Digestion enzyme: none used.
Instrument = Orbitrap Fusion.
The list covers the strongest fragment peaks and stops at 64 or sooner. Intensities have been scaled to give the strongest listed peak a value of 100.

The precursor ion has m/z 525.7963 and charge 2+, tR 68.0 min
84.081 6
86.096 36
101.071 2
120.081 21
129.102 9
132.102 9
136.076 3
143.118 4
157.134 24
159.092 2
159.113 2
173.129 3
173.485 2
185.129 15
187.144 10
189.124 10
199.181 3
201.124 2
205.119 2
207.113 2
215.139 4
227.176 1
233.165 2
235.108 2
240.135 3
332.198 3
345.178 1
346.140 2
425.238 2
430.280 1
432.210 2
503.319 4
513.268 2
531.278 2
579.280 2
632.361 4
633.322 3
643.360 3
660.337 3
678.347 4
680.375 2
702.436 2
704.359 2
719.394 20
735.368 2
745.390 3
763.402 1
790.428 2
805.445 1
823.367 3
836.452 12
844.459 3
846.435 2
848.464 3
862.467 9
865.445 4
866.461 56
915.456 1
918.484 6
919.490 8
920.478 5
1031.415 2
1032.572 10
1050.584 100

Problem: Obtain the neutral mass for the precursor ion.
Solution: First m/z − 1.00728, then × 2: 1049.578 Da.

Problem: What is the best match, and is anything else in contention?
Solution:
#1 ALFSEKSVGL	99%

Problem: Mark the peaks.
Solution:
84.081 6 K-NH3 immonium
86.096 36 L/I immonium
101.071 2 ?
120.081 21 F immonium
129.102 9 ?
132.102 9 y(1)
136.076 3 ?
143.118 4 ?
157.134 24 a(2)
159.092 2 ?
159.113 2 ?
173.129 3 ?
173.485 2 ?
185.129 15 b(2)
187.144 10 ?
189.124 10 y(2)
199.181 3 ?
201.124 2 ?
205.119 2 ?
207.113 2 int. FS-CO
215.139 4 ?
227.176 1 ?
233.165 2 ?
235.108 2 int. FS
240.135 3 ?
332.198 3 b(3)
345.178 1 int. SEK
346.140 2 ?
425.238 2 ?
430.280 1 ?
432.210 2 int. SEKS
503.319 4 y(5)
513.268 2 ?
531.278 2 ?
579.280 2 ?
632.361 4 y(6)
633.322 3 ?
643.360 3 ?
660.337 3 ?
678.347 4 ?
680.375 2 ?
702.436 2 ?
704.359 2 ?
719.394 20 y(7)
735.368 2 ?
745.390 3 b(7)-H2O
763.402 1 b(7)
790.428 2 ?
805.445 1 ?
823.367 3 ?
836.452 12 ?
844.459 3 b(8)-H2O
846.435 2 ?
848.464 3 ?
862.467 9 b(8)
865.445 4 ?
866.461 56 y(8)
915.456 1 ?
918.484 6 ?
919.490 8 b(9)
920.478 5 ?
1031.415 2 ?
1032.572 10 ?
1050.584 100 precursor

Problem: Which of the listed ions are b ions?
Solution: b2, b3, b7, b8 and b9.

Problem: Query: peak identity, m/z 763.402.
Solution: At m/z 763.402: b(7), corresponding to the first 7 residues (ALFSEKS), charge 1+.

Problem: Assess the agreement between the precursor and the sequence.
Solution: theoretical_mz=525.7951; error=+2.2 ppm.

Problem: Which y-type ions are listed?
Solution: y1, y2, y5, y6, y7 and y8.